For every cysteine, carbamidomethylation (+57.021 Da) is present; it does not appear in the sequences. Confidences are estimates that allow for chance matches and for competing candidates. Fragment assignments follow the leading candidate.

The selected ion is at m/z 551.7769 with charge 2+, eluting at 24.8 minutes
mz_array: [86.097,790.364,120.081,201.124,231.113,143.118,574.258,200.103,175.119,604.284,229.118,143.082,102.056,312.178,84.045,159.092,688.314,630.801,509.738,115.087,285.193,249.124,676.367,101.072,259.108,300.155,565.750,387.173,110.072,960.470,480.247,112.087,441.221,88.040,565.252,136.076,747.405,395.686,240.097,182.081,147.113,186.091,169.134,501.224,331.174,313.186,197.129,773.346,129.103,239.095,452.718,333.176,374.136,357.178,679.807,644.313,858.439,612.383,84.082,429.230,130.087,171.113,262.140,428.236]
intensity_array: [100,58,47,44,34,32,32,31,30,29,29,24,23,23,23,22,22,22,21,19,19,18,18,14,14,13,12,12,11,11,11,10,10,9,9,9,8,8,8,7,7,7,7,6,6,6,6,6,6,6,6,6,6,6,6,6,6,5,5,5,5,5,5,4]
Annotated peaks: 84.045 immonium E-H2O | 86.097 immonium L/I | 102.056 immonium E | 110.072 immonium H | 112.087 immonium R-NH3 | 115.087 a2 | 136.076 immonium Y | 143.082 b2 | 143.118 internal GI-CO | 159.092 immonium W | 171.113 internal GI | 175.119 y1 | 200.103 b3 | 285.193 a4 | 312.178 y2 | 313.186 b4 | 387.173 y5-NH3 2+ | 395.686 y5 2+ | 441.221 y3 | 604.284 y4 | 790.364 y5 | 960.470 y7
Peptide call: AAGIWYEHR (very strong, 99%)
Modified residues: none
Formula: C51H71N15O13
Monoisotopic mass: 1101.5356 Da
Error: +3.3 ppm
Intensity explained: 50%
Cleavages seen: 7 of 8
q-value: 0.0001
Precursor neutral mass: 1101.539 Da

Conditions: Protease for the digest: trypsin. Fragmented using HCD.